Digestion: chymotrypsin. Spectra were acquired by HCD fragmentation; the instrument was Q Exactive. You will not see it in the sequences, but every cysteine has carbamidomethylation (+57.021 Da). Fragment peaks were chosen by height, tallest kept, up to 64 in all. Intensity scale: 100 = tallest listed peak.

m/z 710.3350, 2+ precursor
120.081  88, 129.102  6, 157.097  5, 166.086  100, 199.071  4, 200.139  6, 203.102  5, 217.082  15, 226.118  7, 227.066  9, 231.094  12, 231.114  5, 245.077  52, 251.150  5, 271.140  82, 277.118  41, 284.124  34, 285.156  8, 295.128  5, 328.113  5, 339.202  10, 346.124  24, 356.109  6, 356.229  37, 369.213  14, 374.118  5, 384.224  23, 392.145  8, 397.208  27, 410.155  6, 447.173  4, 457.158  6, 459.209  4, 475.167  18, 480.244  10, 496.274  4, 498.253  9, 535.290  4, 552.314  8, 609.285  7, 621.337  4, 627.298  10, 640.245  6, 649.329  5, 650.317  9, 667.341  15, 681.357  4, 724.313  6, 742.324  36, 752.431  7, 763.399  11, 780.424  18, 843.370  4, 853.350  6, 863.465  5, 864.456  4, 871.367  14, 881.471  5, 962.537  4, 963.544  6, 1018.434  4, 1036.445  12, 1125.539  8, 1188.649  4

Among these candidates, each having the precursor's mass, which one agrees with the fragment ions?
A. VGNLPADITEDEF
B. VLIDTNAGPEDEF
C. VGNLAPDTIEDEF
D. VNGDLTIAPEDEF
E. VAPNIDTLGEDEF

A, namely VGNLPADITEDEF. b and y ions matched to peaks: 13 for A, 5 for B, 11 for C, 6 for D and 5 for E.

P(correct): 0.99
Peaks accounted for:
ion	m/z
y1	166.086
F immonium	120.081
b3	271.140
int(ED)	245.077
y2-18	277.118
a4	356.229
int(PAD)	284.124
int(LPAD)	397.208
int(TED)	346.124
b4	384.224
int(TEDE)	475.167
b8	780.424
int(ED-28)	217.082
b7	667.341
y9	1036.445
b8-17	763.399
int(PADITE)	627.298
int(PADIT)	498.253
b7-17	650.317
int(ED-18)	227.066
y3-18	392.145
int(GNL)	285.156
b11	1125.539
b6	552.314
a8	752.431
y5	640.245
int(EDE-18)	356.109
y3	410.155
a2	129.102
b7-18	649.329
int(TED-18)	328.113
b9-18	863.465
int(EDE)	374.118
b2	157.097
y2	295.128
b9	881.471
int(DITE)	459.209
y9-18	1018.434
b6-17	535.290